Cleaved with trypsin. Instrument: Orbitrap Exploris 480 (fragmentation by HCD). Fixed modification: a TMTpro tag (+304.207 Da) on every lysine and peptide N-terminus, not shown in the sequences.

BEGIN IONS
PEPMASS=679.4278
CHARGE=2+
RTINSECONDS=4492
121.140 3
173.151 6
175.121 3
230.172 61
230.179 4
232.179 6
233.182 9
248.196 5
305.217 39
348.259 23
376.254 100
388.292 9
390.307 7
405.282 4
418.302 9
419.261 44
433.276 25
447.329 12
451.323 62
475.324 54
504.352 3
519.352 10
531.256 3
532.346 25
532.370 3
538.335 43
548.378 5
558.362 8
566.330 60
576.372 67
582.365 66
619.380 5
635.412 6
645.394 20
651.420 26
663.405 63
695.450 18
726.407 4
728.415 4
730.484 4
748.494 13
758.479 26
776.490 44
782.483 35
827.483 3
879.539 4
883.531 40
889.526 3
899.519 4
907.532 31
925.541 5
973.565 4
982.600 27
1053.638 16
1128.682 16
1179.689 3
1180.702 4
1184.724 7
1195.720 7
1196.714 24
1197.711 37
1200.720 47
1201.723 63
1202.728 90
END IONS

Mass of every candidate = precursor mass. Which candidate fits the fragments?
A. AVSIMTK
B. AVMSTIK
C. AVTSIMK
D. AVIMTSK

It's C: AVTSIMK.

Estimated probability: 0.99
Fragment annotation:
- 305.217: cleaved tag
- 348.259: a1
- 376.254: b1
- 447.329: a2
- 451.323: y1
- 475.324: b2
- 548.378: a3
- 558.362: b3-H2O
- 576.372: b3
- 582.365: y2
- 635.412: a4
- 645.394: b4-H2O
- 663.405: b4
- 695.450: y3
- 748.494: a5
- 758.479: b5-H2O
- 776.490: b5
- 782.483: y4
- 879.539: a6
- 883.531: y5
- 889.526: b6-H2O
- 907.532: b6
- 982.600: y6